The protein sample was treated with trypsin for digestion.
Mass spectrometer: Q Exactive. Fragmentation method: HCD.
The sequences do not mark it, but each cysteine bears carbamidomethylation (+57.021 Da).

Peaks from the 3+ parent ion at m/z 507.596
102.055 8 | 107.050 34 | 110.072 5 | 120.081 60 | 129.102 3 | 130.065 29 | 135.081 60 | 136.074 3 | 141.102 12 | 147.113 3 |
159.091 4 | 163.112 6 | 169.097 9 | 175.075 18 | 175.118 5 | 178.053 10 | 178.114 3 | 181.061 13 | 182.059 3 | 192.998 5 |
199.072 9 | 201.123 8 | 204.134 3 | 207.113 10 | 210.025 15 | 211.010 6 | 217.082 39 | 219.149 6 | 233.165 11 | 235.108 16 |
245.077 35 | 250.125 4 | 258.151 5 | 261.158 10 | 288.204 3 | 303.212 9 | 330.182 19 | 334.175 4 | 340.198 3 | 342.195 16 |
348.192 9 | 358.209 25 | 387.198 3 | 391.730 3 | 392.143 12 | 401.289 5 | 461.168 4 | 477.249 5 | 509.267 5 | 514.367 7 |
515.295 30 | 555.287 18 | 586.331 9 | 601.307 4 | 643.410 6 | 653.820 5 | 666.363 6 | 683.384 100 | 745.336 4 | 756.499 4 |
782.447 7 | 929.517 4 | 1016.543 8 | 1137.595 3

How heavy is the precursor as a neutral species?
1519.766 Da, the result of (m/z minus 1.00728) times 3.

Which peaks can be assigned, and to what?
y1 +K = 147.113, y2 +R = 303.212, y4 +PD = 515.295, y4 2+ = 258.151, y5 +A = 586.331, y6 +P = 683.384, y6 2+ = 342.195, y7 +V = 782.447, y7 2+ = 391.730, y8 +F = 929.517, y9 +S = 1016.543, b2 +DE = 245.077, b3 +F = 392.143, y1-H2O = 129.102, y6-NH3 = 666.363, a2 = 217.082, internal PA-CO = 141.102, internal PA = 169.097, internal LS = 201.123, internal SF-CO = 207.113, internal FL-CO = 233.165, internal SF = 235.108, internal FL = 261.158, internal FLS-H2O = 330.182, internal SFV = 334.175, internal FLS = 348.192, immonium E = 102.055, immonium F = 120.081

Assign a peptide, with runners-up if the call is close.
DEFLSFVPAPDRK
How sure: 99%

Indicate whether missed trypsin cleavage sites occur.
Yes, 1; the enzyme did not cut after R12.

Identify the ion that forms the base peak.
The identity of the m/z 683.384 peak is y6: the last 6 residues (PAPDRK), charge 1+.

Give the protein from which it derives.
Protein-arginine deiminase type-4 (PADI4, Q9UM07), residues 473 to 485.